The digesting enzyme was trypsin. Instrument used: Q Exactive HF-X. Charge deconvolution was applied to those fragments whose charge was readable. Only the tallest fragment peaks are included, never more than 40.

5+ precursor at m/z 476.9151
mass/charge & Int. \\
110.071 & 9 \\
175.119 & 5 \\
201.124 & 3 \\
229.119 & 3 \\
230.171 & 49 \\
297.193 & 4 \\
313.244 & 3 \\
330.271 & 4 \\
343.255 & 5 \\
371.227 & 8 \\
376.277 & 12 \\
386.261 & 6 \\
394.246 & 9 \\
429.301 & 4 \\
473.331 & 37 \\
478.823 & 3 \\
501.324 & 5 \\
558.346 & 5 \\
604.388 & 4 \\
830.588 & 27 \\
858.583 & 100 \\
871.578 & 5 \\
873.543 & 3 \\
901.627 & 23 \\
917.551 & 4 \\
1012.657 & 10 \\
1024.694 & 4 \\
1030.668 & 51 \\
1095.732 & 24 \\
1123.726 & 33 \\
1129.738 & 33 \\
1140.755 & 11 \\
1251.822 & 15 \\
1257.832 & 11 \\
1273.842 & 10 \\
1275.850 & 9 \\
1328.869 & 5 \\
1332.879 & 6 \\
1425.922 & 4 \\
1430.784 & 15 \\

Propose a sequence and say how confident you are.
LSAK(+229.16)PPAK(+229.16)VEAK(+229.16)PK(+229.16) (high)

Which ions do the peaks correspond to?
1030.668 y5, 230.171 tag ion, 473.331 y2, 1129.738 y6, 830.588 y3, 901.627 y4, 1251.822 b8, 376.277 y1, 1012.657 y5-H2O, 1332.879 b9-H2O, 558.346 int. EAK(+229.16), 201.124 b2

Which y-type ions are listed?
y1, y2, y3, y4, y5 and y6.